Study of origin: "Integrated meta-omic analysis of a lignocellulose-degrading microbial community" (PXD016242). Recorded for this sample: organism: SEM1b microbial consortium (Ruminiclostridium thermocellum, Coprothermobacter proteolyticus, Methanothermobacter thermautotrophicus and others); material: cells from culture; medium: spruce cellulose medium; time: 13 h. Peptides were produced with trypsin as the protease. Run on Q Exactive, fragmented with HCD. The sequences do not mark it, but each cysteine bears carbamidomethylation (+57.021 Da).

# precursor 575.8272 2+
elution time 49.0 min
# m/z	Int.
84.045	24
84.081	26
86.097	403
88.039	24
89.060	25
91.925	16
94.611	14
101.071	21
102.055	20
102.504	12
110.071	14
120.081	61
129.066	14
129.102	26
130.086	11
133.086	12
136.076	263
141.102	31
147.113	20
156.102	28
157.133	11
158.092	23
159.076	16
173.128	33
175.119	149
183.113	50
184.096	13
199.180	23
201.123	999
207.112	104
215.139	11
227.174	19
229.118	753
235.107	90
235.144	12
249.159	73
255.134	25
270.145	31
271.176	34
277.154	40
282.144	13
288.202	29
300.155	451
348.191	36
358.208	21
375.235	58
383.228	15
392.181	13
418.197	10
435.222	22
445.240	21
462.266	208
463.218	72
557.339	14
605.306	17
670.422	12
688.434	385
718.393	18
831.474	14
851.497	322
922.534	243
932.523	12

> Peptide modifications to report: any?
Modifications to report: none.

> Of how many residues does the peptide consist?
A total of 10 residues.

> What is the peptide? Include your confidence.
1. DLAYILSSIR, probability 0.99

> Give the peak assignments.
86.097 is immonium L/I; 88.039 is a1; 136.076 is immonium Y; 158.092 is y1-NH3; 175.119 is y1; 199.180 is int(IL-CO); 201.123 is a2; 207.112 is int(AY-CO); 227.174 is int(IL); 229.118 is b2; 235.107 is int(AY); 249.159 is int(YI-CO); 271.176 is y2-NH3; 277.154 is int(YI); 282.144 is b3-H2O; 288.202 is y2; 300.155 is b3; 348.191 is int(LAY); 358.208 is y3-NH3; 375.235 is y3; 435.222 is a4; 445.240 is y4-NH3; 462.266 is y4; 463.218 is b4; 557.339 is y5-H2O; 670.422 is y6-H2O; 688.434 is y6; 851.497 is y7; 922.534 is y8

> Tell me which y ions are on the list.
y1, y2, y3, y4, y6, y7 and y8.

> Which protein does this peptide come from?
nicotinate phosphoribosyltransferase (pncB, B5Y9D9, Coprothermobacter proteolyticus), residues 240 to 249.

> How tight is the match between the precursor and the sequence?
The calculated m/z comes out at 575.8270, for an error of +0.4 ppm.

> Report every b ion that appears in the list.
b2, b3 and b4.